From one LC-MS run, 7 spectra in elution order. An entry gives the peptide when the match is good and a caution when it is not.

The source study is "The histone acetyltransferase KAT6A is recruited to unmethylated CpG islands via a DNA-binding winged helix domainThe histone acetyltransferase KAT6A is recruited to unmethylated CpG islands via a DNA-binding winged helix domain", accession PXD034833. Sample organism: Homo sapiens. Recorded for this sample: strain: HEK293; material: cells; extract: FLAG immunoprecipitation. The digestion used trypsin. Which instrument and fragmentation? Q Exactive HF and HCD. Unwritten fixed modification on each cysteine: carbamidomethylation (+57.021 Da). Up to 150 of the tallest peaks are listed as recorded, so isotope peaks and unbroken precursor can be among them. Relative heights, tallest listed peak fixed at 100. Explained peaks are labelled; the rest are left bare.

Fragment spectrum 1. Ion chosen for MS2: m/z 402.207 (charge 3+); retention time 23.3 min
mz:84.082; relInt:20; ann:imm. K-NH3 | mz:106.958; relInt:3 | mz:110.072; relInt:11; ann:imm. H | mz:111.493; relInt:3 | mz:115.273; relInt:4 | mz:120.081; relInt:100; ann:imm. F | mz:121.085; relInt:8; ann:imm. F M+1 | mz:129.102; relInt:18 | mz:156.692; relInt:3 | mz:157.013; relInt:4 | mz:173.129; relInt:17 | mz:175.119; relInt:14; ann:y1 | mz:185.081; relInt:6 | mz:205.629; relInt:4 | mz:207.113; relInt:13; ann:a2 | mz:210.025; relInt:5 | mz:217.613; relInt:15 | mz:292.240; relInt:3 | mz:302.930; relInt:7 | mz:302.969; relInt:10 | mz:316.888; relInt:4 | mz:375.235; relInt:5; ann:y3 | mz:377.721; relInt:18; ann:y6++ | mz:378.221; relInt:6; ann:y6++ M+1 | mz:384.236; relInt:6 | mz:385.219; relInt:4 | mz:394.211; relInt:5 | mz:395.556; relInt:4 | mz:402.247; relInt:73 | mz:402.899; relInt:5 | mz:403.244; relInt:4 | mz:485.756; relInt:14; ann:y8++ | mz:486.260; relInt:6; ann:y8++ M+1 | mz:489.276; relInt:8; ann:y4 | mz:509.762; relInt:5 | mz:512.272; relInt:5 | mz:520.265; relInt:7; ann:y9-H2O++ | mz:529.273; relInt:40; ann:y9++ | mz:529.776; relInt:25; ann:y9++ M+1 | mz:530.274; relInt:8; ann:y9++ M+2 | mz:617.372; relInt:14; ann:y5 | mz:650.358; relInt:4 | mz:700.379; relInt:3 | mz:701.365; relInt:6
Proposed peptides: {"FSSEHKNLSR": "near certain"}
Modifications: none

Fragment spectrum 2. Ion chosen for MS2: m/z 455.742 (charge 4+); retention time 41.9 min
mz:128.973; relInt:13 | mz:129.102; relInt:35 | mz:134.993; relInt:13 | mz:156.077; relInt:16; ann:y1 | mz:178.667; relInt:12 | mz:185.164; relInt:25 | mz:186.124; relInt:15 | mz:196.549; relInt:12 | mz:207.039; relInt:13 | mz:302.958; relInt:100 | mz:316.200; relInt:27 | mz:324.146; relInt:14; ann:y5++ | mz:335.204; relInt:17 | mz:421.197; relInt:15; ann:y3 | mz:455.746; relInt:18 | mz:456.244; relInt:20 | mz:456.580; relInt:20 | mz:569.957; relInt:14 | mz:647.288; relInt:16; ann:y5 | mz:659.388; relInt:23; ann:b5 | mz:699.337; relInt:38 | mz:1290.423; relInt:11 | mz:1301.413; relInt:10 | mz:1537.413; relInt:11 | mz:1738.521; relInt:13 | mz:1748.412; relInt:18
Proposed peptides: {"ILREFLGKSEPEHQH": "very likely"}
Modifications: none

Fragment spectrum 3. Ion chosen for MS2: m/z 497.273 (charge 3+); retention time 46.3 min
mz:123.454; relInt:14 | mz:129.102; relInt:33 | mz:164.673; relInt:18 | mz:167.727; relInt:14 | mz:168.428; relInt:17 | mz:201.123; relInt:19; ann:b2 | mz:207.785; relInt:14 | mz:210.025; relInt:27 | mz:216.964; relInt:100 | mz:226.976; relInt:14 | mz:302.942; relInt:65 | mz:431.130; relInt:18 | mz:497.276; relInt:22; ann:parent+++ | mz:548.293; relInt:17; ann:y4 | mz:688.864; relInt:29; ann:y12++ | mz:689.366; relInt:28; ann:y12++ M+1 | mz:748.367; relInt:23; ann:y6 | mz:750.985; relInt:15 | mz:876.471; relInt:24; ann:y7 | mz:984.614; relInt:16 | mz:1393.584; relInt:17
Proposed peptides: {"LSDKGLKAELMER": "very likely"}
Modifications: none

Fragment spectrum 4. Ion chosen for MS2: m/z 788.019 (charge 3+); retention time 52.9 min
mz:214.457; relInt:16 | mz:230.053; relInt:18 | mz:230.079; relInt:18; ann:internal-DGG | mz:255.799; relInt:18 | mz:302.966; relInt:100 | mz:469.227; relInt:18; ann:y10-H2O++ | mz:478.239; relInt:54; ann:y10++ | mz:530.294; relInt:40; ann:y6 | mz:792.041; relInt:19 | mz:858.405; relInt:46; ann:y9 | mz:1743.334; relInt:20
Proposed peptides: {"[Acetyl]-AMNYNAKDEVDGGPPCAPGGTAK": "toss-up", "AMNYNAK[Acetyl]DEVDGGPPCAPGGTAK": "long shot"}

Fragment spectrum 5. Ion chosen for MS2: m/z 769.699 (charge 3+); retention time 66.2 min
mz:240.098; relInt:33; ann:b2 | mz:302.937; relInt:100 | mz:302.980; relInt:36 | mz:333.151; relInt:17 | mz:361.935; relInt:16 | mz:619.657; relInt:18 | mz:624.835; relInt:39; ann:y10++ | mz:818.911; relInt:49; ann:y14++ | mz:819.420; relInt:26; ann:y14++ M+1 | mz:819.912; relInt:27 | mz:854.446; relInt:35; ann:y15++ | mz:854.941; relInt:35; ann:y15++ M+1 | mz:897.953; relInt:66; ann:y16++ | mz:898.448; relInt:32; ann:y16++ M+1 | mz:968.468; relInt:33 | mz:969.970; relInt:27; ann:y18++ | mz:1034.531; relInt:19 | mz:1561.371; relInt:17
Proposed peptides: {"[Gln->pyro-Glu]-QQEGSSASSVDLGQMFINNRR": "very likely"}
Modifications: cyclisation to pyroglutamate on the N-terminus

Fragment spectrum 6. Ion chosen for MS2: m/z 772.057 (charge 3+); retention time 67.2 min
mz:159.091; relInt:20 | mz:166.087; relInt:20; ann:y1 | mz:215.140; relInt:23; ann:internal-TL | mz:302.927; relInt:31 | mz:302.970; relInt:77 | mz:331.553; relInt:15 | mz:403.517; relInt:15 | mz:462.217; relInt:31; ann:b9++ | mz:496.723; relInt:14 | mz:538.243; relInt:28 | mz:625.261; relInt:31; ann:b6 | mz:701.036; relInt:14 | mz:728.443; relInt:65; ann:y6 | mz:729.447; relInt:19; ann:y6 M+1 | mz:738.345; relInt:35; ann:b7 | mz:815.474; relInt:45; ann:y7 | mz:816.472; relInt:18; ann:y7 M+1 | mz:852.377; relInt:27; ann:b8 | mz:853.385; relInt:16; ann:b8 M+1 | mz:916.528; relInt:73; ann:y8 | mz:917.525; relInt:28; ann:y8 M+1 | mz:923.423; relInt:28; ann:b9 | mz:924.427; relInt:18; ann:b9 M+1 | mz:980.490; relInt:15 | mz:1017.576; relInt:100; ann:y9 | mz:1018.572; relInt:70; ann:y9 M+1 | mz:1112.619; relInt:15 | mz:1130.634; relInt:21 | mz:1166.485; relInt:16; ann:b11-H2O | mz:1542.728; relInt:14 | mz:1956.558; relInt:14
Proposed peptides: {"AAHTEDINACTLTTSPRLPVF": "very likely"}
Modifications: only the fixed ones

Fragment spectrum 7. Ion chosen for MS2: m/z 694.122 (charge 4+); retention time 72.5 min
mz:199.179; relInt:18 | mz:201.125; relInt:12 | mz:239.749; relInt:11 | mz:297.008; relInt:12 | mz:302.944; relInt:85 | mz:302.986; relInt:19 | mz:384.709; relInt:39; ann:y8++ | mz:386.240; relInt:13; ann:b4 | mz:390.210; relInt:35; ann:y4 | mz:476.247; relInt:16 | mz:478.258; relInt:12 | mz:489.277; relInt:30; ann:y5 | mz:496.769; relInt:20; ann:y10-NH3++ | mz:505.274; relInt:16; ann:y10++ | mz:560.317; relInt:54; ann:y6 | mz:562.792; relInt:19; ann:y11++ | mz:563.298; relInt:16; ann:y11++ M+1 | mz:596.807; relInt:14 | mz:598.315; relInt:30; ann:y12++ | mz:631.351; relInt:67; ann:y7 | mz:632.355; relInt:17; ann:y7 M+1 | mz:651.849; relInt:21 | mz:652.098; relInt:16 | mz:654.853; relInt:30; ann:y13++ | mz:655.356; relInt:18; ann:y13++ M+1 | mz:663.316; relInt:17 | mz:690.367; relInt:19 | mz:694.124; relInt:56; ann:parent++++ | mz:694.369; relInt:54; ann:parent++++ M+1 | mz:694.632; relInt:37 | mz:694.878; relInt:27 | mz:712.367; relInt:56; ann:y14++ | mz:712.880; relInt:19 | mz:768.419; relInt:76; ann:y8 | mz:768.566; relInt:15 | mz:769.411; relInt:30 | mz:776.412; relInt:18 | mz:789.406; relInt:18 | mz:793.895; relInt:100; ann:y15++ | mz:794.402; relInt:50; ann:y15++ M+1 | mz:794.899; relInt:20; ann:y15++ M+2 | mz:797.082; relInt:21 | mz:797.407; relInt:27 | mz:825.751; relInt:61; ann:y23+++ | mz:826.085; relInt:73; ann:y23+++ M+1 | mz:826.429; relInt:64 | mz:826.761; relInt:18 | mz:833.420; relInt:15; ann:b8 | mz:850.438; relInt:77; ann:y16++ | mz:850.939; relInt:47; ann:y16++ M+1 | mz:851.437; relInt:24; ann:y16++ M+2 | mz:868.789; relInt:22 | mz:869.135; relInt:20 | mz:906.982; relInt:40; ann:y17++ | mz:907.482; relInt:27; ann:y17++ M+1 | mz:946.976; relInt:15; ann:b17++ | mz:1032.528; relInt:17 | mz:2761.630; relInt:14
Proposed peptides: {"GLKSGENFKLLYDLADQLHAAVGASR": "near certain"}
Modifications: none